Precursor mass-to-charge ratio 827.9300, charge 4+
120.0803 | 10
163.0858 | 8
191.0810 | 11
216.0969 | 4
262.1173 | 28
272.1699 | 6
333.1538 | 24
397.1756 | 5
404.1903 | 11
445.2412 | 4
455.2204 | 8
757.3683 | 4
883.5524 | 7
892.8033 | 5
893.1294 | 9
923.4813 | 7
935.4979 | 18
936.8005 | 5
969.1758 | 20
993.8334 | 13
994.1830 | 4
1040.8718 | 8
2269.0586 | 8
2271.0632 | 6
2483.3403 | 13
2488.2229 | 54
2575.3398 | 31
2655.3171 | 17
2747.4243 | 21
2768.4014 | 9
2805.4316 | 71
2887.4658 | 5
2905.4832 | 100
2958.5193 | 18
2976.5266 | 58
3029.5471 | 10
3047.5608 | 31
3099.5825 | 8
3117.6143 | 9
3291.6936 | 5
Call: (carb)-FAAATGATPIAGRFTPGTFTNQIQAAFREPR (uncertain)
Measured neutral mass: 3307.691 Da
Annotation: [(272.1699, "y2"), (2575.3398, "y23"), (892.8033, "y24(3+)"), (2747.4243, "y25"), (2905.4832, "y27"), (969.1758, "y27(3+)"), (2976.5266, "y28"), (3047.5608, "y29"), (191.0810, "b1"), (262.1173, "b2"), (333.1538, "b3"), (404.1903, "b4"), (2887.4658, "y27-H2O"), (2958.5193, "y28-H2O"), (3029.5471, "y29-H2O"), (163.0858, "a1"), (216.0969, "int. TN"), (120.0803, "imm. F")]

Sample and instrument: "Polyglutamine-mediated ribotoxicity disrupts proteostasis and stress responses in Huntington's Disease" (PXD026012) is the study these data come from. The study's record names Homo sapiens and Mus musculus. Sample details: method: HCD, Orbitrap MS/MS peak list (MaxQuant). Protein digestion was performed with trypsin. The software merged each recognised isotope cluster into one peak at charge 1.